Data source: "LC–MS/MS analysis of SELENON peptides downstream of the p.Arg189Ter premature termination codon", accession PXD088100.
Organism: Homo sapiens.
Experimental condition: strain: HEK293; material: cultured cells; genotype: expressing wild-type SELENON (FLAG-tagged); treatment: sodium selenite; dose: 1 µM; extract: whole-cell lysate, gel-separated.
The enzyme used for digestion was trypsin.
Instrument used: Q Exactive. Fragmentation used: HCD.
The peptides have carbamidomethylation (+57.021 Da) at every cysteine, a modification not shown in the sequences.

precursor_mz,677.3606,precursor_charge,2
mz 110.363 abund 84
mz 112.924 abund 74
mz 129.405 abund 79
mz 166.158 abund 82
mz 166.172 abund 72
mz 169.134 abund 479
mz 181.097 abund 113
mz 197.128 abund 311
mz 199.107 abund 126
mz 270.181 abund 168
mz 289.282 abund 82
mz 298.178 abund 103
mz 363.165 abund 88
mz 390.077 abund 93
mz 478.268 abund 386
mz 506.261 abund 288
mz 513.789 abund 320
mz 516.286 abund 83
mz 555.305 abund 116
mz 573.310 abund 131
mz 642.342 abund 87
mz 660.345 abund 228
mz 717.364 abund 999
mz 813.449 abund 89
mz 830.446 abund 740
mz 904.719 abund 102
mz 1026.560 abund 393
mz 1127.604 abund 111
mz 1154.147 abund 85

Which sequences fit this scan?
EPTPVLGSGAAAAGR (confidence 99%)

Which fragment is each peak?
y6 = 516.286; y7 = 573.310; y8 = 660.345; y9 = 717.364; y10 = 830.446; y12 = 1026.560; y12 2+ = 513.789; y13 = 1127.604; y8-H2O = 642.342; y13-H2O 2+ = 555.305; b5-H2O = 506.261; a2 = 199.107; int PV-CO = 169.134; int PV = 197.128; int VLG = 270.181; int TPV = 298.178

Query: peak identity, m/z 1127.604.
At m/z 1127.604 the ion is y13, which denotes the last 13 residues (TPVLGSGAAAAGR), charge 1+.

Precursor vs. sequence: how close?
The mass error is +1.3 ppm, as the calculated m/z is 677.3597.